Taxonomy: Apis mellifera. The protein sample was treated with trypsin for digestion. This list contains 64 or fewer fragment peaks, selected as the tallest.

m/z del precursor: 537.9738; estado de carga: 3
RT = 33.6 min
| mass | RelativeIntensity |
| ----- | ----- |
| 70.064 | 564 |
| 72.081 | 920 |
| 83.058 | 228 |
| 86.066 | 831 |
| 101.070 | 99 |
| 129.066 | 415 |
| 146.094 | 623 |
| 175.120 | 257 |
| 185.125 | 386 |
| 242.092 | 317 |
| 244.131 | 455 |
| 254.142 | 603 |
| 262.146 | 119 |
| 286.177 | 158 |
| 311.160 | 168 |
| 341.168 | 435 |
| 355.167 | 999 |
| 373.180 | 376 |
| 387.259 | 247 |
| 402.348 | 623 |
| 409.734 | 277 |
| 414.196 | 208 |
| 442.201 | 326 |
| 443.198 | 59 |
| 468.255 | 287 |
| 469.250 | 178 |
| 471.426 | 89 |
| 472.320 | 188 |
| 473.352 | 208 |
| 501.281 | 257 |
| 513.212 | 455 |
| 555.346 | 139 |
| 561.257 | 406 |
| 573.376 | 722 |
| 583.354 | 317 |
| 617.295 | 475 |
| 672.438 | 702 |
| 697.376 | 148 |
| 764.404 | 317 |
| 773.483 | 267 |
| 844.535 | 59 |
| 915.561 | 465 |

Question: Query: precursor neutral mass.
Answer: Subtract 1.00728 from the m/z and multiply the result by 3: 1610.900 Da.

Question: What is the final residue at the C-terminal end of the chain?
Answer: Arginine, R.

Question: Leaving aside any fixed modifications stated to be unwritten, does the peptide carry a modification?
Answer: No, none.

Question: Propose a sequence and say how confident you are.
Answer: ASPQEIAAATVTALLR, probability 99%

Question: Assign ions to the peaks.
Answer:
m/z 355.167: int. PQE
m/z 72.081: imm V
m/z 573.376: y5
m/z 672.438: y6
m/z 70.064: imm P
m/z 915.561: y9
m/z 244.131: int. AAT
m/z 513.212: b5
m/z 442.201: int. SPQE
m/z 773.483: y7
m/z 175.120: y1
m/z 387.259: y7²⁺
m/z 472.320: y4
m/z 286.177: int. TAL
m/z 697.376: b7
m/z 555.346: y5-H2O
m/z 101.070: imm Q
m/z 443.198: int. SPQE iso1
m/z 844.535: y8

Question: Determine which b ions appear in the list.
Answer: b5 and b7.